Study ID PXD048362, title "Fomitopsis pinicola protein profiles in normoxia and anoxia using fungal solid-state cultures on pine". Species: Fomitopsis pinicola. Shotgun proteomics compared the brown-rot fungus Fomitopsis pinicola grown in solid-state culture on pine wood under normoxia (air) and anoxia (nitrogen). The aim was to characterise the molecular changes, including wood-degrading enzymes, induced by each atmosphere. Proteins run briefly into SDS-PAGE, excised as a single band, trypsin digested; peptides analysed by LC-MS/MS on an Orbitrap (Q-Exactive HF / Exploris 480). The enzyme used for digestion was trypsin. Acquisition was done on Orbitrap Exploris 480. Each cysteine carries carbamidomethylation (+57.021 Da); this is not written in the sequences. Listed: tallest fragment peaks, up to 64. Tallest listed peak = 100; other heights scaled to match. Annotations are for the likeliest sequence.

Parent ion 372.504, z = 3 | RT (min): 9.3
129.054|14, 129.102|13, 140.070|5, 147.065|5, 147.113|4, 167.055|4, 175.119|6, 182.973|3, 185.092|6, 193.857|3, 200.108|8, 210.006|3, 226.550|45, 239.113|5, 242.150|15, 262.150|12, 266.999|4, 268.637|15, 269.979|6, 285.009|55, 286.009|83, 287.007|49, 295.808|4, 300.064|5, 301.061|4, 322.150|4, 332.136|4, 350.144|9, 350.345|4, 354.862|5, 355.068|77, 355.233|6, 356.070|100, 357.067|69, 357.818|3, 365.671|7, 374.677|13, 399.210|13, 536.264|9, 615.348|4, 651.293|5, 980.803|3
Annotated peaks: 175.119 y1; 262.150 y2; 399.210 y3; 200.108 y3++; 536.264 y4; 268.637 y4++; 651.293 y5; 374.677 y6++; 295.808 y7+++; 365.671 y6-H2O++; 350.144 b3-H2O
Possible peptides: {"ETHPDHHSR": "90%"}
Modifications: none
Chemical formula: C45H66N18O16
Bond coverage: 7 of 8
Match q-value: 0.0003
Observed mass: 1114.490 Da
Residues whose order the peaks leave open: E1-T2